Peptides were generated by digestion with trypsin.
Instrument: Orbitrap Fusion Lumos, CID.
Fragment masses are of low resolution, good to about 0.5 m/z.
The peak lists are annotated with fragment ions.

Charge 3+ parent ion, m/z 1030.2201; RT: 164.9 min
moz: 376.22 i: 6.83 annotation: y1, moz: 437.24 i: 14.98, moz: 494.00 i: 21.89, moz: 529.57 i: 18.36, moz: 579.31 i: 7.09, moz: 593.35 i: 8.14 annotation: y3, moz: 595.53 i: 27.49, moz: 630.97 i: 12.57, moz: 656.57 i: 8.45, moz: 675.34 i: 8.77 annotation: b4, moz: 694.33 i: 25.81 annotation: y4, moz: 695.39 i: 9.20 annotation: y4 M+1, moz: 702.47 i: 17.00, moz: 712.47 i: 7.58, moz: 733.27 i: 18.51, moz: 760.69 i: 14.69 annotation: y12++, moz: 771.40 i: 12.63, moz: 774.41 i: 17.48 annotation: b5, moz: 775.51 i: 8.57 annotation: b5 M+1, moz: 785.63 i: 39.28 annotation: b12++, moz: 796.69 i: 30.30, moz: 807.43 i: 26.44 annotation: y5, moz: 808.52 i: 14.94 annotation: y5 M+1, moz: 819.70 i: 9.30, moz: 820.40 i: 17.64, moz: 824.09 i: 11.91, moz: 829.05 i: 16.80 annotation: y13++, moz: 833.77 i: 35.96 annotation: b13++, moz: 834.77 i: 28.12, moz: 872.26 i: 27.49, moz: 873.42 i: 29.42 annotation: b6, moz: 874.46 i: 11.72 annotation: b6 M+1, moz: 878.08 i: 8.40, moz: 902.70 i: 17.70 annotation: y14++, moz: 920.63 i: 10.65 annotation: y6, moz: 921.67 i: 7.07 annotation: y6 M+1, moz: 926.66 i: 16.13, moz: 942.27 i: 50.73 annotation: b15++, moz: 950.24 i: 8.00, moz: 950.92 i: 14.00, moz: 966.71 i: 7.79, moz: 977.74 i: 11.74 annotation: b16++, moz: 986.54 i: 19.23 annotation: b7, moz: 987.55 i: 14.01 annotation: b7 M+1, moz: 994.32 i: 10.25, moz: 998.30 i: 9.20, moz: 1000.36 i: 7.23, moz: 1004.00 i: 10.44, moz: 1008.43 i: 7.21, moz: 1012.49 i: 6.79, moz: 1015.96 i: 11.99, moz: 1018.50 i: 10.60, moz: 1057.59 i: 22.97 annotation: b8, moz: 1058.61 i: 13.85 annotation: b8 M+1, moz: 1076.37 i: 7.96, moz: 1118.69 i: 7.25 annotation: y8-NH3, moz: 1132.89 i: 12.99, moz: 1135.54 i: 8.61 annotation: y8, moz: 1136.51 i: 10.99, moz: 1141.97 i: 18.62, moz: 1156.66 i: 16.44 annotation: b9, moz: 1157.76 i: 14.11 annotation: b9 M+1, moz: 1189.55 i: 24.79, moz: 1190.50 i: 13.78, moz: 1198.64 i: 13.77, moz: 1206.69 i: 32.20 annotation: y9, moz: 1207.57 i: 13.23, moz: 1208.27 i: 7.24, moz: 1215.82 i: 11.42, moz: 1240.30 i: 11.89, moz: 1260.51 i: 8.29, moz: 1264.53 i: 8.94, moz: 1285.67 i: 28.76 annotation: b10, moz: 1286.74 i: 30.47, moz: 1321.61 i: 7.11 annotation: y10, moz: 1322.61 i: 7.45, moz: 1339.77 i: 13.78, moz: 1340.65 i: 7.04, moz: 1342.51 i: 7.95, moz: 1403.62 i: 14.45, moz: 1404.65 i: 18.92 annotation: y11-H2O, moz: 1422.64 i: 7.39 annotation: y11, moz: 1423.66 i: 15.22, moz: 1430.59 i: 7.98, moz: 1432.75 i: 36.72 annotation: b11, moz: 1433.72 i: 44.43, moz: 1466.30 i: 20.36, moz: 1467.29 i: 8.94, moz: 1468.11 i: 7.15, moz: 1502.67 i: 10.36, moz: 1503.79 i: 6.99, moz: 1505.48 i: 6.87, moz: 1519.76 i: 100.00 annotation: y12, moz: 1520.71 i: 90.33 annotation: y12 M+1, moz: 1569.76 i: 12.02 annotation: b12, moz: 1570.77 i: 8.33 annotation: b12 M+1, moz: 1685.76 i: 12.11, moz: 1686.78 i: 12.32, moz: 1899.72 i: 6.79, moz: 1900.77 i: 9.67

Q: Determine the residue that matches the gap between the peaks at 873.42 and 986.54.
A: Gap 113.12: leucine or isoleucine (L/I), residue mass 113.08.

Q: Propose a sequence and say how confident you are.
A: (tmt)-TTNEVVLAVEFHPTDANTIITC(cam)GK(tmt)
Confidence: 0.99